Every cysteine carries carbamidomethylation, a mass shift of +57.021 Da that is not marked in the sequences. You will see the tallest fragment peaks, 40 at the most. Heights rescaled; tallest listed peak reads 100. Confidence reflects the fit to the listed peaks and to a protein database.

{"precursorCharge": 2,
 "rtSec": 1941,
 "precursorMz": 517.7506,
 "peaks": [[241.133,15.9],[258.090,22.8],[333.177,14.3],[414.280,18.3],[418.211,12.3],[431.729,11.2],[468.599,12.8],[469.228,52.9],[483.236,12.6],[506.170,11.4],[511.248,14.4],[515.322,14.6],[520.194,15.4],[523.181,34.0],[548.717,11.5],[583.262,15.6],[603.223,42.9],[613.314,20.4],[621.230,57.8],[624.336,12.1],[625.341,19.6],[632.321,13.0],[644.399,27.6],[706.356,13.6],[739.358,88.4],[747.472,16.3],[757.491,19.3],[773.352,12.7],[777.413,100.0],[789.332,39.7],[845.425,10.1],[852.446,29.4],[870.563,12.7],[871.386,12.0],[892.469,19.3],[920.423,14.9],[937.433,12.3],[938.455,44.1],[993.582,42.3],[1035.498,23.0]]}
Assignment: PCFDTPAVK, 0.98
Calculated mass: 1033.4903 Da; Precursor mass error: -3.5 ppm; Intensity explained: 40%; Neutral mass: 1033.487 Da; Specificity: one end was not made by the enzyme
Peak assignments: 258.09: b(2), 469.23: y(8)++, 515.32: y(5), 520.19: b(4), 603.22: b(5)-H2O, 613.31: y(6)-NH3, 621.23: b(5), 777.41: y(7), 789.33: b(7), 920.42: y(8)-NH3, 937.43: y(8)

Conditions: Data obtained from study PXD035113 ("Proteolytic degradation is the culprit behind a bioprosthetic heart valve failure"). The sample material stems from Homo sapiens. Protease for the digest: trypsin. Measured on maXis.